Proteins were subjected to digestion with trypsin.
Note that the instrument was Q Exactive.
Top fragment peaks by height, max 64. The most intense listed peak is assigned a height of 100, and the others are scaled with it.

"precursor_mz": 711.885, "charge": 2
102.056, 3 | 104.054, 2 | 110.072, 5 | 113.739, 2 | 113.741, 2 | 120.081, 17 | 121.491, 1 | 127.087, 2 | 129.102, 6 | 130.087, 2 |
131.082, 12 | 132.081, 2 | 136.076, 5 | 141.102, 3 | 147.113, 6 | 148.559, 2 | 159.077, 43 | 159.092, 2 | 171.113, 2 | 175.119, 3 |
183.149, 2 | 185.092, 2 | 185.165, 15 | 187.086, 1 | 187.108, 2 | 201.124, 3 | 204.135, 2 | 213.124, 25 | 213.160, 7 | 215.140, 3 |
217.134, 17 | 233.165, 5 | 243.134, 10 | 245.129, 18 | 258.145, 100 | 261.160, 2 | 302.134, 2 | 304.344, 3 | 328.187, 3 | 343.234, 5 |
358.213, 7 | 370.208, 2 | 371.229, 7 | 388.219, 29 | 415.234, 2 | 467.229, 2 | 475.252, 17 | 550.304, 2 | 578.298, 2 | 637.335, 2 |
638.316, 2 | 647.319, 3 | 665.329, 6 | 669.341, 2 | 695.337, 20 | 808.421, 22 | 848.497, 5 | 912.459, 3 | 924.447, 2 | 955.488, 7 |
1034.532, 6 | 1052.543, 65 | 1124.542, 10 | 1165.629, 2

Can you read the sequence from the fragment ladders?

The 2+ precursor ion, m/z 711.885, has neutral mass 1421.755 Da.

y series, C-terminal end first, starting from the mass of water plus a proton (19.018):
y1 147.113: +128.095 = K
y2 204.135: +57.022 = G
y4 388.219: +184.084 = a mass that would fit P + S
y5 475.252: +87.033 = S
y6 638.316: +163.064 = Y
y7 695.337: +57.021 = G
y8 808.421: +113.084 = L/I
y9 955.488: +147.067 = F
y10 1052.543: +97.055 = P
y11 1165.629: +113.086 = L/I
From the end of the y ladder to the whole peptide (MH+): 257.13 = a mass that would fit A + W, or E + K, or R + T

b ladder as read from the N-terminus, with a proton (1.007) as the base:
b2 159.077: +158.070 = a mass that would fit A + S, or G + T
b3 258.145: +99.068 = V
b4 371.229: +113.084 = L/I

Combined: [158.070 Da]VLPFLGYS[184.084 Da]GK. These steps give only the mass of each gap. Any L could be I.

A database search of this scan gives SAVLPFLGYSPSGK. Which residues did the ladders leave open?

SA accounts for the 158.070 gap (calc. 158.069).
PS accounts for the 184.084 gap (calc. 184.085).
Total: 1421.755 Da calculated, 1421.755 Da from the precursor.

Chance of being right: 0.99
Interpreted peaks:
y1	147.113
y2	204.135
y4	388.219
y5	475.252
y6	638.316
y7	695.337
y8	808.421
y9	955.488
y10	1052.543
y11	1165.629
b2	159.077
b3	258.145
b4	371.229
y1-H2O	129.102
y1-NH3	130.087
y2-NH3	187.108
y4-H2O	370.208
y10-H2O	1034.532
a2	131.082
a4	343.234
int AV	171.113
int SP	185.092
int VL-CO	185.165
int VL	213.160
int PF-CO	217.134
int FL-CO	233.165
int PF	245.129
int FL	261.160
int LPF	358.213
int PFLG	415.234
int PFLGY	578.298
int PFLGYS	665.329
Imm-F	120.081
Imm-Y	136.076